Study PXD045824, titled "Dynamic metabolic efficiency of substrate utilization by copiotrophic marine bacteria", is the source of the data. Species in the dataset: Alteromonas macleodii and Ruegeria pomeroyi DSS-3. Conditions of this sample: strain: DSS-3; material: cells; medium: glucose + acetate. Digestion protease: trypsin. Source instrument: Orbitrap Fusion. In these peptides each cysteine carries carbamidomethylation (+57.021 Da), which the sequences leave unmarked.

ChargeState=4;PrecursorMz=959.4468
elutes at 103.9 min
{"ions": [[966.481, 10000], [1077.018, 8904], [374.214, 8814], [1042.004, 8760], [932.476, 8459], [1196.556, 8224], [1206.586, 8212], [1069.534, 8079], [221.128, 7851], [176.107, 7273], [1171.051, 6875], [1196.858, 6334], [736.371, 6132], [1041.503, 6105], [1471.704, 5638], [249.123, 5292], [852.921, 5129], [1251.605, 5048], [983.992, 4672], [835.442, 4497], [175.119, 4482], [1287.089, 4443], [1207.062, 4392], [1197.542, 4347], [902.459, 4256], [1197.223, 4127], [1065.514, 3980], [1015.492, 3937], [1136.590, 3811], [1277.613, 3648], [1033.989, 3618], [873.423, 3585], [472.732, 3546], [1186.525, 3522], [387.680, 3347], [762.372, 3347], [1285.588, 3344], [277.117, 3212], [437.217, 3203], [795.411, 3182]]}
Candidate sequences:
1. FTPAGPDHAQVAACAGMADYVDQLAAHHGITATDAAGR | 0.90
Elemental formula: C163H248N50O54S2
Precursor mass error: -1.5 ppm
Source protein: Aminotransferase, class V (SPO1916, Q5LS54)
Species: Ruegeria pomeroyi
Observed mass: 3833.758 Da
Residues whose order the peaks leave open: F1-T2, P3-A15, G16-M17, Q23-A26, G29-I30, T31-D34, A35-G37
Interpreted peaks: [(175.12, "y1"), (374.21, "y4"), (762.37, "y8"), (932.48, "y10"), (1069.53, "y11"), (1206.59, "y12"), (795.41, "y16++"), (852.92, "y17++"), (902.46, "y18++"), (983.99, "y19++"), (1041.50, "y20++"), (1077.02, "y21++"), (1171.05, "y23++"), (249.12, "b2"), (221.13, "a2"), (1042.00, "y20++ isotope")]